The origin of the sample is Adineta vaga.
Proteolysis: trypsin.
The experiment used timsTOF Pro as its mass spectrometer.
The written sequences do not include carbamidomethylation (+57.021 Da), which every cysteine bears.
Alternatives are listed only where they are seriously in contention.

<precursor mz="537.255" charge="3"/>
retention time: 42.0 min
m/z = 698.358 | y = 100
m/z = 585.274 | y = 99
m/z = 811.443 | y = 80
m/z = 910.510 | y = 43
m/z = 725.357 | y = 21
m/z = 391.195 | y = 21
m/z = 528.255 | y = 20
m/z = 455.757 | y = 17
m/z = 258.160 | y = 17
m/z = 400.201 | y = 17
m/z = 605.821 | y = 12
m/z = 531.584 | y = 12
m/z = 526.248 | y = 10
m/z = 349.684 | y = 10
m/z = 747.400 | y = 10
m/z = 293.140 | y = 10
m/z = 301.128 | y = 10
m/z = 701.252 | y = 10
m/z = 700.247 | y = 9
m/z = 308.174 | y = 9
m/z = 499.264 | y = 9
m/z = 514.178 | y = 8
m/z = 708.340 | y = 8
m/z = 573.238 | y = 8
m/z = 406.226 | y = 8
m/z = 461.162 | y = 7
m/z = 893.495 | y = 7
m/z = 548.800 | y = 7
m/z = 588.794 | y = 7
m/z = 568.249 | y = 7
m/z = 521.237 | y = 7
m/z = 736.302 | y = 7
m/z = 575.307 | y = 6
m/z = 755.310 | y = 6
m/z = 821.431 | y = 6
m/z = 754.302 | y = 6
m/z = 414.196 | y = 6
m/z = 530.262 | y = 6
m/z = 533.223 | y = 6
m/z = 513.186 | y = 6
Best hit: (pyro)-EAGCNWVILGHSER
Estimated probability: 0.75
Runners-up: none found
Matched peaks:
y6 698.358
y5 585.274
y7 811.443
y8 910.510
y3 391.195
y4 528.255
y8^2 455.757
internal-NWV 400.201
y10^2 605.821
precursor-NH3^3 531.584
y6^2 349.684
y5^2 293.140
internal-NW 301.128
b6 700.247
internal-LGH 308.174
b5 514.178
y7^2 406.226
internal-CNW 461.162
y8-NH3 893.495
y9^2 548.800
y5-NH3 568.249